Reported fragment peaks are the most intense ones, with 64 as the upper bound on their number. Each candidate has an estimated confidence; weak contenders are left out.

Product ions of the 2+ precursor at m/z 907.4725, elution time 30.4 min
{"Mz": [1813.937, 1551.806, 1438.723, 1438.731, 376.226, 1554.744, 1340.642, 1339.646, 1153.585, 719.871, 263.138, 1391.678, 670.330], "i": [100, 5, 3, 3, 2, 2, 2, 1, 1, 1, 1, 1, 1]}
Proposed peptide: VYIVADSDKTNANYIK
Chance of being right: 90%
Mods: none; Protein: LysM peptidoglycan-binding domain-containing protein (D1632_03620, A0A3M7LFW1); Protein positions: 438-453; Species: Chryseobacterium nematophagum; Neutral mass: 1812.930 Da
Peak labels:
y(10)	1153.585
y(12) +AD	1339.646
y(12)^2+	670.330
y(13) +V	1438.723
y(13)^2+	719.871
y(14) +I	1551.806
b(2) +VY	263.138
b(3) +I	376.226
b(13)	1391.678
b(14) +Y	1554.744
p	1813.937
y(12) 13C	1340.642

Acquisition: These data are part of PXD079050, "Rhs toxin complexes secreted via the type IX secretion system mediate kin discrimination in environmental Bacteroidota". The specimen is from Chryseobacterium nematophagum. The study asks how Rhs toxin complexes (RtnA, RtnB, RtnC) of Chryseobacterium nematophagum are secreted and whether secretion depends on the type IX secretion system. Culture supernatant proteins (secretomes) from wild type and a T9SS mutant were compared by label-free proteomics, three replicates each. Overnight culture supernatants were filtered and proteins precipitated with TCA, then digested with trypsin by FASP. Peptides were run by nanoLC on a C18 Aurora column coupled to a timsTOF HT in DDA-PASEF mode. Sample details: material: culture supernatant (secreted proteins); genotype: wild type; time: overnight culture; extract: TCA precipitation. The digestion used trypsin. The instrument used was timsTOF HT.